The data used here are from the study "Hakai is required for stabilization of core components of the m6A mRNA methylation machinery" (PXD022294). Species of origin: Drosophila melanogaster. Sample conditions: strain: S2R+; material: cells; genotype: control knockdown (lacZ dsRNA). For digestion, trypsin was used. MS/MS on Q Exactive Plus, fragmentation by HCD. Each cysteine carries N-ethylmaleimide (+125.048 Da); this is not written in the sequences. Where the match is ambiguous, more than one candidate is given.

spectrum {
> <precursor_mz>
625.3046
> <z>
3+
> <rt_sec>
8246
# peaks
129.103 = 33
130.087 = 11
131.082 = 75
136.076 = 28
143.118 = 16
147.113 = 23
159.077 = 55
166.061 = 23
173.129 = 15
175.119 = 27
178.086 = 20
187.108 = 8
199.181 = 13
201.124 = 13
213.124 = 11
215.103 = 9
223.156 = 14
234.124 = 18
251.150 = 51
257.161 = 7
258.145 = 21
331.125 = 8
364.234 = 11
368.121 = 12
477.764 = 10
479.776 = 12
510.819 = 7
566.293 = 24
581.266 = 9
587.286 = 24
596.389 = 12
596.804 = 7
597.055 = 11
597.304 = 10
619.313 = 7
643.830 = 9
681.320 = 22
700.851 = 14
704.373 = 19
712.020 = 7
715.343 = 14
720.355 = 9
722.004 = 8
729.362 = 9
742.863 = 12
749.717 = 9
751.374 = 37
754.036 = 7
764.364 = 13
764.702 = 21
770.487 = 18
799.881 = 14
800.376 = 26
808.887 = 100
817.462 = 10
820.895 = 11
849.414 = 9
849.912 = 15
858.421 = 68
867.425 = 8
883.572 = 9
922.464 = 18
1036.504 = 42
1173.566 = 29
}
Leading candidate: SAVDTNLHNLQDYVER
Assignment confidence: 99%
Calculated mass: 1872.8966 Da
Intensity explained: 62%
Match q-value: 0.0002
From protein: GTPase-activating protein (RasGAP1, P48423)
Taxon: Drosophila melanogaster
Precursor neutral mass: 1872.892 Da
Annotation: 175.119 y(1) | 566.293 y(4) | 681.320 y(5) | 922.464 y(7) | 1036.504 y(8) | 1173.566 y(9) | 587.286 y(9)++ | 643.830 y(10)++ | 700.851 y(11)++ | 751.374 y(12)++ | 808.887 y(13)++ | 858.421 y(14)++ | 159.077 b(2) | 258.145 b(3) | 597.304 b(11)++ | 742.863 y(12)-NH3++ | 799.881 y(13)-H2O++ | 800.376 y(13)-NH3++ | 849.414 y(14)-H2O++ | 849.912 y(14)-NH3++ | 131.082 a(2) | 187.108 int VD-CO | 215.103 int VD | 223.156 int LH-CO | 251.150 int LH | 331.125 int DTN | 136.076 imm(Y)